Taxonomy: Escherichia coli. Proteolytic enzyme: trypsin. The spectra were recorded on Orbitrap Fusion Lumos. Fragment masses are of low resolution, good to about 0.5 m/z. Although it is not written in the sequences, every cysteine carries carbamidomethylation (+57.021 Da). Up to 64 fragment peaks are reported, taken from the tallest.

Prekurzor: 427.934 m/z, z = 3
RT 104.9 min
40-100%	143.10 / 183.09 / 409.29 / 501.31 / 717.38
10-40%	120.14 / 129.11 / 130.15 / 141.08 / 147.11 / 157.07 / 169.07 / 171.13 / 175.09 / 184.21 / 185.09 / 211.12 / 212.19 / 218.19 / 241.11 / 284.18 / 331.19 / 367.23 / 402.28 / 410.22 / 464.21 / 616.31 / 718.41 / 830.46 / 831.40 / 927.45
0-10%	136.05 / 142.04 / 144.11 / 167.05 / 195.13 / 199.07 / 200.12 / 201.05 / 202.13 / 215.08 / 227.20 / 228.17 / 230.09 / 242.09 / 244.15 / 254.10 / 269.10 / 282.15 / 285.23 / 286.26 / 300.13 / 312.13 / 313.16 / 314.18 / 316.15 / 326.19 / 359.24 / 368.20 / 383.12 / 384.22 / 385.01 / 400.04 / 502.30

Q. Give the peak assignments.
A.
y1 +R 175.09
y3 +VK 402.28
y4 +V 501.31
y5 +D 616.31
y6 +T 717.38
y6^2 359.24
y7 +I 830.46
y8 +P 927.45
y8^2 464.21
y11^3 +LLA 409.29
b2 +GL 171.13
b3 +L 284.18
y1-H2O 157.07
y3-H2O 384.22
a2 143.10
y4+i 502.30
y6+i 718.41
y7+i 831.40

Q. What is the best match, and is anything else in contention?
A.
- GLLAPITDVVKR [99%]

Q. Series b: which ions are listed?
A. b2 and b3.